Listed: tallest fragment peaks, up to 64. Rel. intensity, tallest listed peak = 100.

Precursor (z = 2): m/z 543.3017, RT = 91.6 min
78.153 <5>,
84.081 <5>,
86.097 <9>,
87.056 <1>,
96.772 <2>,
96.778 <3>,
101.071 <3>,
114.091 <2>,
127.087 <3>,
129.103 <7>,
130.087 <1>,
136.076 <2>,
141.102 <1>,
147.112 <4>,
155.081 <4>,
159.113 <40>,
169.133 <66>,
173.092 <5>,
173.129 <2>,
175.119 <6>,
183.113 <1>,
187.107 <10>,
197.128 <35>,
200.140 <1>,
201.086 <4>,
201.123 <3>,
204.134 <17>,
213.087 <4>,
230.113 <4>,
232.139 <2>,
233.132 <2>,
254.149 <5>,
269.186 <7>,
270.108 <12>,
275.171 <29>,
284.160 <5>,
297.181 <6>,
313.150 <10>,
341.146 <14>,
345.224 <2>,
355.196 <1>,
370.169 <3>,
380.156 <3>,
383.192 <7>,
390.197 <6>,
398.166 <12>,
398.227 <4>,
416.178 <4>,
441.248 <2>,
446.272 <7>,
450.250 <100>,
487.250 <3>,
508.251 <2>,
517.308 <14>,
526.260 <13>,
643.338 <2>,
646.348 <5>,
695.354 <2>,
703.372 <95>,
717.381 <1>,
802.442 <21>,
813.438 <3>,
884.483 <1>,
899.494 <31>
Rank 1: SVPVGEATLGR
Confidence in the match: 0.99
Other candidates: none found
Mass error: +1.1 ppm | Share of listed intensity explained: 69% | Backbone bonds with an ion: 9 of 10 | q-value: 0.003 | Termini: one end was not made by the enzyme
Peak annotations: 175.119 y1 | 232.139 y2 | 345.224 y3 | 446.272 y4 | 517.308 y5 | 646.348 y6 | 703.372 y7 | 802.442 y8 | 899.494 y9 | 450.250 y9++ | 187.107 b2 | 284.160 b3 | 441.248 y9-H2O++ | 159.113 a2 | 155.081 int. AT-H2O | 169.133 int. VP-CO | 173.092 int. AT | 197.128 int. VP | 201.086 int. EA | 254.149 int. PVG | 383.192 int. PVGE | 86.097 immonium L/I

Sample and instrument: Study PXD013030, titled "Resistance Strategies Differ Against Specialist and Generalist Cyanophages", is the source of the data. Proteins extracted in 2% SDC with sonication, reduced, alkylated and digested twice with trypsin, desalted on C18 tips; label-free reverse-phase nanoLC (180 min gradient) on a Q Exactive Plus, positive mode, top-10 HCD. Conditions of this sample: organism: Synechococcus; treatment: cyanophage infection. Protein digestion was performed with trypsin. Fragmentation technique: HCD.